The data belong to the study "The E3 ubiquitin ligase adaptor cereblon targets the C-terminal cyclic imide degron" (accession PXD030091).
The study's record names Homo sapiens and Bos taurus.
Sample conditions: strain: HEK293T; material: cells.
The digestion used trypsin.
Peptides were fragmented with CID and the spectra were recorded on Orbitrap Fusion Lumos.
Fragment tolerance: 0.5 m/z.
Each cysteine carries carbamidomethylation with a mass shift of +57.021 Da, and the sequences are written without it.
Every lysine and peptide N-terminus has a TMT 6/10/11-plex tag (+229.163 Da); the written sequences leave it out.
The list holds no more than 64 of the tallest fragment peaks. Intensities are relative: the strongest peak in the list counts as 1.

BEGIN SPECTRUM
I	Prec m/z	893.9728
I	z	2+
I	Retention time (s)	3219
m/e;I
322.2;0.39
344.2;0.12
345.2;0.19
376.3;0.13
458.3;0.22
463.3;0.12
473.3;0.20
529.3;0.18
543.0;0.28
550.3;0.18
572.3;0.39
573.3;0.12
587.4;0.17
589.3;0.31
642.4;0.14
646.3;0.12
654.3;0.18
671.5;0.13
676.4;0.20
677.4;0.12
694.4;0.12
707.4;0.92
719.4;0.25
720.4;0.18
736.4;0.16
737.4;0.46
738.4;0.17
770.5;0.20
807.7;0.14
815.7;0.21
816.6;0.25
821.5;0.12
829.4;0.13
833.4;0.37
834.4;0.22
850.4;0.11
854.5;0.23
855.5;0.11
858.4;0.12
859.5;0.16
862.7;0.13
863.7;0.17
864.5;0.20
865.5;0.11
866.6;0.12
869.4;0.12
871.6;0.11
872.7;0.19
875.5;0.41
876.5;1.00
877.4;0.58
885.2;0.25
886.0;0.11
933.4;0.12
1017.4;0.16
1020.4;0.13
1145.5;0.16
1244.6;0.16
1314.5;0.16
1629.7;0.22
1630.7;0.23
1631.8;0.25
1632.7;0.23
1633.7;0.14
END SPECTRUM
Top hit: NGQIQYSIGGPNPGR
Confidence: good, 90%
Monoisotopic mass: 1785.9325 Da; Precursor error: -0.8 ppm; Bond coverage: 7 of 14; Order taken from the database: G2-Q3, G9-R15
Assigned peaks: y7 at 654.3; y9 at 854.5; y10 at 1017.4; y11 at 1145.5; b1 at 344.2; b3 at 529.3; b4 at 642.4; b5 at 770.5; b6 at 933.4; b7 at 1020.4; parent-H2O++ at 885.2; y9 isotope at 855.5